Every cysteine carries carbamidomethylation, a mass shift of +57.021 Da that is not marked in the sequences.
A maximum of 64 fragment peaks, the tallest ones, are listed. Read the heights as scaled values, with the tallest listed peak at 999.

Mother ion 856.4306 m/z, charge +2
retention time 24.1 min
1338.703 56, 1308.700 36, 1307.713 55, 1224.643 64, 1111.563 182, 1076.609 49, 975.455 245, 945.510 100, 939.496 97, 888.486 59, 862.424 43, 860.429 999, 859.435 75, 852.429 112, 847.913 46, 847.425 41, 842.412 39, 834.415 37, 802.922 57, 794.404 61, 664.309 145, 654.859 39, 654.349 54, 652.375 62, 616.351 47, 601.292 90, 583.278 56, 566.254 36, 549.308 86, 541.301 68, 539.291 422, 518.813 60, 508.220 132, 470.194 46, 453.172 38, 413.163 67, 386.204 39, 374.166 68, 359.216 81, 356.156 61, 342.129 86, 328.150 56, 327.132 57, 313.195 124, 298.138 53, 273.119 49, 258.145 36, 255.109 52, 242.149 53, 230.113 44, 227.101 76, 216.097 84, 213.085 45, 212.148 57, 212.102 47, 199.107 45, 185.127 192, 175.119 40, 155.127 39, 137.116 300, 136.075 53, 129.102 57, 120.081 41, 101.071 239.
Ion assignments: y1 +R[Label:13C(6)15N(4)] (185.127), y3 +YC (508.220), y5 +GV (664.309), y7 +PV (860.429), y8 +D (975.455), y9 +K[Label:13C(6)15N(2)] (1111.563), y10 +L (1224.643), y11 +N (1338.703), b3 +GSQ (273.119), b4 +T (374.166), b6 +NL (601.292), b8 +K[Label:13C(6)15N(2)]D (852.429), b3-H2O (255.109), b4-H2O (356.156), b5-H2O (470.194), b6-H2O (583.278), b8-H2O (834.415), prec-H2O^2 (847.425), prec-NH3^2 (847.913), QT-H2O internal (212.102), DP internal (213.085), SQ internal (216.097), QT internal (230.113), immonium Q (101.071), immonium Y (136.075)
Call: GSQTNLK[Label:13C(6)15N(2)]DPVGVYCR[Label:13C(6)15N(4)] (confidence 0.99)
Formula: C59[13C]12H116N16[15N]6O24S
Calculated mass: 1710.8478 Da
Error: -0.7 ppm
Explained intensity: 52%
Bonds covered: 9 of 14
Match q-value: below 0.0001
Neutral mass: 1710.847 Da

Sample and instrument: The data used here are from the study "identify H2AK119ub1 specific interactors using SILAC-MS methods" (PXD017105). The sample was obtained from Homo sapiens. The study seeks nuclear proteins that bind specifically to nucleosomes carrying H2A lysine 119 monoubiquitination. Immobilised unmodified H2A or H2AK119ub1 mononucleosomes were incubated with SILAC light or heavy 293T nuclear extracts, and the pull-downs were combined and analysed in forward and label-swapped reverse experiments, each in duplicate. Sample conditions: strain: HEK293T; material: nuclear extract pull-down; extract: mononucleosome pull-down, in-gel digest; bait: H2AK119ub1 mononucleosome and unmodified H2A mononucleosome mixed. Digestion enzyme: trypsin. The measurements used Q Exactive as the mass spectrometer and HCD for fragmentation.